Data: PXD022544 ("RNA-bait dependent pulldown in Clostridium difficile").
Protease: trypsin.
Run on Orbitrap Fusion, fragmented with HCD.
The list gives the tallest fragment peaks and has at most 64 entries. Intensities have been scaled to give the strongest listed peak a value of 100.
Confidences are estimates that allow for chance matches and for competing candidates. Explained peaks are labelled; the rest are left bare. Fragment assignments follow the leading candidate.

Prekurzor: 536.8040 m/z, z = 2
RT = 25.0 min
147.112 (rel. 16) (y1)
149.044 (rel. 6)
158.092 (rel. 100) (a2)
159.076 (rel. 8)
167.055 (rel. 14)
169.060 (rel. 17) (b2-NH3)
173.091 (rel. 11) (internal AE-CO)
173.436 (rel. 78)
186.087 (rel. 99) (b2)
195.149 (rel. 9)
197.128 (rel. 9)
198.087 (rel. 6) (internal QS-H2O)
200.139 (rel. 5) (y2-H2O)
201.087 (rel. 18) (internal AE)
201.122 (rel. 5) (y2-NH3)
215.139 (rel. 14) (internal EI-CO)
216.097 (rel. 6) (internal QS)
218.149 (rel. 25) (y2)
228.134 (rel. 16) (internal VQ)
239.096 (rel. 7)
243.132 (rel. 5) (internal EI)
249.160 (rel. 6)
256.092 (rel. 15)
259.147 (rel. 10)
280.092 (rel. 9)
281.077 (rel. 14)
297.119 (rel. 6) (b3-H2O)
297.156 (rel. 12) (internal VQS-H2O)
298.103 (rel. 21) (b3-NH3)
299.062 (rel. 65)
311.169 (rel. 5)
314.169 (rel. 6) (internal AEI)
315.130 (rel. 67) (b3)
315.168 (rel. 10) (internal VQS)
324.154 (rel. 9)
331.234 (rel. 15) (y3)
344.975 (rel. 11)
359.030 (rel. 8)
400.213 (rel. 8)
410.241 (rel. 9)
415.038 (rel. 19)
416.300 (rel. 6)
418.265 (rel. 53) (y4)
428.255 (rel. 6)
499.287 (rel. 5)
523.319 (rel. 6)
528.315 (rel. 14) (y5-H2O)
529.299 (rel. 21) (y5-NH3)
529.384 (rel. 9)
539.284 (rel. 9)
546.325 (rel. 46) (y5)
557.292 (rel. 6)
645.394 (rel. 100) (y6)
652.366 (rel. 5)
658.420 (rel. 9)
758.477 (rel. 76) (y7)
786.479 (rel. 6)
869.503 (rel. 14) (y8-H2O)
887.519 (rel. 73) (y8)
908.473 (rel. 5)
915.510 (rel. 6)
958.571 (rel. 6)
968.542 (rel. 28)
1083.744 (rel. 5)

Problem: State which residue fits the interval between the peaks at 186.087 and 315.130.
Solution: The gap amounts to 129.043; the matching residue is glutamate (E) at residue mass 129.043.

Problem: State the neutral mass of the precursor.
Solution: It comes to 1071.593 Da, via (m/z − 1.00728) × 2.

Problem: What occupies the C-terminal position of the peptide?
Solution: Lysine, symbol K.

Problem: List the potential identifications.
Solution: NAEIVQSLAK
Match confidence: 99%

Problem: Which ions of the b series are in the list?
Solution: b2 and b3.

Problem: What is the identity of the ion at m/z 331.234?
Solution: The peak at m/z 331.234 is y3: the last 3 residues (LAK), charge 1+.

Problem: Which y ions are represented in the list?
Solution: y1, y2, y3, y4, y5, y6, y7 and y8.